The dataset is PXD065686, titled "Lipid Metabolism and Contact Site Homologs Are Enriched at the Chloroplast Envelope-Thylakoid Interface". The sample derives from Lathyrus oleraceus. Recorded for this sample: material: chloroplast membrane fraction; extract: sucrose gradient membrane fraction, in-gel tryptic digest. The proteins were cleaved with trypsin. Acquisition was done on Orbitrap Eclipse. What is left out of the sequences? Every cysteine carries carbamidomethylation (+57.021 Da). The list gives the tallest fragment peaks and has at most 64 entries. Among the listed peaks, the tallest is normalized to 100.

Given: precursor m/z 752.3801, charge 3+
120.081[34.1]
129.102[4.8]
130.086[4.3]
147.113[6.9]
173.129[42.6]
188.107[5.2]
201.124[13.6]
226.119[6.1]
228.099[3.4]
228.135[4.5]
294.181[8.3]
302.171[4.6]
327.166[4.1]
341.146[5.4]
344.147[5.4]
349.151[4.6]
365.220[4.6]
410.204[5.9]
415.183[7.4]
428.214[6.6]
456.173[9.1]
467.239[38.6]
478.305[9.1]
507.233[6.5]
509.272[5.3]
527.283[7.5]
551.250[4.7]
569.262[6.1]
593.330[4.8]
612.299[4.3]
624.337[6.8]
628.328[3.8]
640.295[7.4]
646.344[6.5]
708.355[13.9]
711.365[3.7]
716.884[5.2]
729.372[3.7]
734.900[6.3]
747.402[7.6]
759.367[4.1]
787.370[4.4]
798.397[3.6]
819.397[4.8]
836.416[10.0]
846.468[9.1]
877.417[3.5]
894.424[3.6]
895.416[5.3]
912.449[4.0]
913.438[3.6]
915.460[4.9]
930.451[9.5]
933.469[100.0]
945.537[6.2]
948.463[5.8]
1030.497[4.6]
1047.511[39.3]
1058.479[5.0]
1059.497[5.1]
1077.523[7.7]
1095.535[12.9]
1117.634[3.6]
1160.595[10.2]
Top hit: SLTGSVTTSNFLNPQDDLAFK (near certain)
Mods: none; Precursor error: +3.0 ppm; Share of listed intensity explained: 77%; Bond coverage: 14 of 20
Peak annotations:
147.113,y1
294.181,y2
365.220,y3
478.305,y4
593.330,y5
708.355,y6
836.416,y7
933.469,y8
467.239,y8++
1047.511,y9
1160.595,y10
201.124,b2
302.171,b3
646.344,b7
948.463,b10
1095.535,b11
129.102,y1-H2O
130.086,y1-NH3
819.397,y7-NH3
915.460,y8-H2O
428.214,b5-H2O
527.283,b6-H2O
628.328,b7-H2O
729.372,b8-H2O
930.451,b10-H2O
1077.523,b11-H2O
173.129,a2
226.119,int. PQ
228.135,int. LN
341.146,int. PQD
344.147,int. DDL
349.151,int. SNF
415.183,int. DDLA
456.173,int. PQDD
640.295,int. PQDDLA
120.081,imm. F